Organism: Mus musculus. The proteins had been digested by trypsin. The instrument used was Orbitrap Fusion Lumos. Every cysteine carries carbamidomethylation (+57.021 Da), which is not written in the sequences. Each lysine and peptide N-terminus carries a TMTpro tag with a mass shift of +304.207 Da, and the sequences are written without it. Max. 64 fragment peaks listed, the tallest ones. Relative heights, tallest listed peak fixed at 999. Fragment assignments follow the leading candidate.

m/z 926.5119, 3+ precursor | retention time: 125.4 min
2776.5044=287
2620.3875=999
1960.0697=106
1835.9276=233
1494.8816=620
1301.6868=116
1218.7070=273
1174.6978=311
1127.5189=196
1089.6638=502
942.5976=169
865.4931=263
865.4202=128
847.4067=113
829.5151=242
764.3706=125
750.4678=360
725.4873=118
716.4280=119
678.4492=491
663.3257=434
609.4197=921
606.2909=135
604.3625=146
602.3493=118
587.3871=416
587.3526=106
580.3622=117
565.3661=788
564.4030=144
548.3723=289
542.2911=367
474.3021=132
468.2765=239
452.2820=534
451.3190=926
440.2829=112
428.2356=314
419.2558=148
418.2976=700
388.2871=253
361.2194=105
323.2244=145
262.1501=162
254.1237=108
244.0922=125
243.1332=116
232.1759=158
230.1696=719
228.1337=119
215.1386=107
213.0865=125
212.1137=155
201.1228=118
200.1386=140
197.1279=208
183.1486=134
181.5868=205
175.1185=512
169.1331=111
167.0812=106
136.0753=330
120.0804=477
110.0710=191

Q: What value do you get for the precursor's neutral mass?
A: In daltons, 2776.514, from (m/z − 1.00728) × 3.

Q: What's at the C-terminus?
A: Residue: arginine (R).

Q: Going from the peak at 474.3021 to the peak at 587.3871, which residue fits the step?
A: Difference 113.0850, in line with leucine or isoleucine (L/I) (residue mass 113.0841).

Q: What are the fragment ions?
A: y1 (175.1185), y2 (262.1501), y3 (361.2194), y4 (474.3021), y5 (587.3871), y6 (716.4280), y7 (829.5151), y8 (942.5976), y9 (1089.6638), y10 (1218.7070), b1 (419.2558), b3 (663.3257), b4 (764.3706), b5 (865.4202), b7 (1127.5189), b10 (1835.9276), b5-H2O (847.4067), immonium F (120.0804)

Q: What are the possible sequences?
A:
#1 NEDTTFDKEFLLELLVSR [0.99]

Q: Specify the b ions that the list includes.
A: b1, b3, b4, b5, b7 and b10.

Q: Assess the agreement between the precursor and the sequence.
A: The calculated m/z comes out at 926.5121, for an error of -0.2 ppm.